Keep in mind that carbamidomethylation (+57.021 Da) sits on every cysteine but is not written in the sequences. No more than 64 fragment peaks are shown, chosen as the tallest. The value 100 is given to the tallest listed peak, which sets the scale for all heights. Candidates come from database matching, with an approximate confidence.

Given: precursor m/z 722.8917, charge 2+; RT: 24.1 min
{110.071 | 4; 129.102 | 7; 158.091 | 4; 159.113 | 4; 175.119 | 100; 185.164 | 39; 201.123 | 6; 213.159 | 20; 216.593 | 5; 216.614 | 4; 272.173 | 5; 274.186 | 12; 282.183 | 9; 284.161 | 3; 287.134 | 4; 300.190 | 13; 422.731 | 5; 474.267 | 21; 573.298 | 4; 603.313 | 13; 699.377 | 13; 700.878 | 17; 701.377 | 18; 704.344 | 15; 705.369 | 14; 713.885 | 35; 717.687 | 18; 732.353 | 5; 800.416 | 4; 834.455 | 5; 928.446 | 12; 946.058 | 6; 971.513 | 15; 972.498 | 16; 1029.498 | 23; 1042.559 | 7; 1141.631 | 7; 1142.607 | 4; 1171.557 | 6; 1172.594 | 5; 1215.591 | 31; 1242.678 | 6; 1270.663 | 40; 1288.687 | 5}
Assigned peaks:
- 175.12: y(1) +R
- 474.27: y(4) +AVE
- 603.31: y(5) +E
- 732.35: y(6) +E
- 573.30: y(10)²⁺
- 213.16: b(2) +VL
- 300.19: b(3) +S
- 971.51: b(9)
- 1042.56: b(10) +A
- 1141.63: b(11) +V
- 1270.66: b(12) +E
- 158.09: y(1)-NH3
- 287.13: y(2)-NH3
- 928.45: y(8)-NH3
- 1029.50: y(9)-NH3
- 1215.59: y(11)-NH3
- 282.18: b(3)-H2O
- 185.16: a(2)
- 713.89: precursor-H2O²⁺
- 201.12: internal LS
Hits: {"VLSVTGREEAVER": "99%"}
Theoretical neutral mass: 1443.7682 Da
Intensity explained: 67%
Taxon: Frankia alni
Order not fixed by the main ion series: V1-L2, V4-R7

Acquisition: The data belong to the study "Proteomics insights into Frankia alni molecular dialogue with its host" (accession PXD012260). The sample is from Frankia alni ACN14a. The sample: strain: ACN14a. Proteins were cut into peptides with trypsin. Spectra were acquired on Q Exactive.